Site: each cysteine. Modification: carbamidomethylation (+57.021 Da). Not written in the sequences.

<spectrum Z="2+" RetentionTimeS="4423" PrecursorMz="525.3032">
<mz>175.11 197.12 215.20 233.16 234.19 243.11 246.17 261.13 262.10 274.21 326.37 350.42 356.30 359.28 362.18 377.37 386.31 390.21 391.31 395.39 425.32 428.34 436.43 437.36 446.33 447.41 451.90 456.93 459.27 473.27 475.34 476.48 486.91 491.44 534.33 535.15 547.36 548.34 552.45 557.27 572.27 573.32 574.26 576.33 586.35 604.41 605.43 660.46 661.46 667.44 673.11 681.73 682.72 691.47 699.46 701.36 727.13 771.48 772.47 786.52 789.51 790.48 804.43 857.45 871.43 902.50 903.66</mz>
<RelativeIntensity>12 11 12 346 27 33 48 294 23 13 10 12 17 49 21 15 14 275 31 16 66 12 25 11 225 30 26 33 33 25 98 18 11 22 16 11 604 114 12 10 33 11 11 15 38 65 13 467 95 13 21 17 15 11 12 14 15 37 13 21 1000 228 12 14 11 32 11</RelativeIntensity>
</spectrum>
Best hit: FLEITSIAR
Est. probability: 99%
Error: +0.1 ppm
Share of listed intensity explained: 85%
Protein match: Transcription termination/antitermination protein NusA (nusA, Q5ZZV4)
Protein positions: 247-255
Organism: Mesomycoplasma hyopneumoniae
Precursor neutral mass: 1048.592 Da
Annotation: 233.16: a2, 243.11: b2-H2O, 246.17: y2, 261.13: b2, 359.28: y3, 362.18: a3, 390.21: b3, 391.31: b3 13C, 446.33: y4, 447.41: y4 13C, 451.90: y8++, 475.34: a4, 547.36: y5, 548.34: y5 13C, 586.35: b5-H2O, 604.41: b5, 605.43: b5 13C, 660.46: y6, 661.46: y6 13C, 771.48: y7-H2O, 786.52: b7-H2O, 789.51: y7, 790.48: y7 13C, 902.50: y8, 903.66: y8 13C

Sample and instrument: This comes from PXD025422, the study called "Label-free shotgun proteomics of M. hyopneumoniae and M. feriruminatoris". Species in the dataset: Mesomycoplasma hyopneumoniae 232 and Mycoplasma feriruminatoris. Sample details: strain: 232; material: cells; medium: Hayflick medium without glucose with 0.5% sodium pyruvate; time: 48 h growth. Enzymatic digestion was performed using trypsin. The peptide ions were fragmented by CID; the mass spectrometer was LTQ Orbitrap Velos. Fragment masses are of low resolution, good to about 0.5 m/z.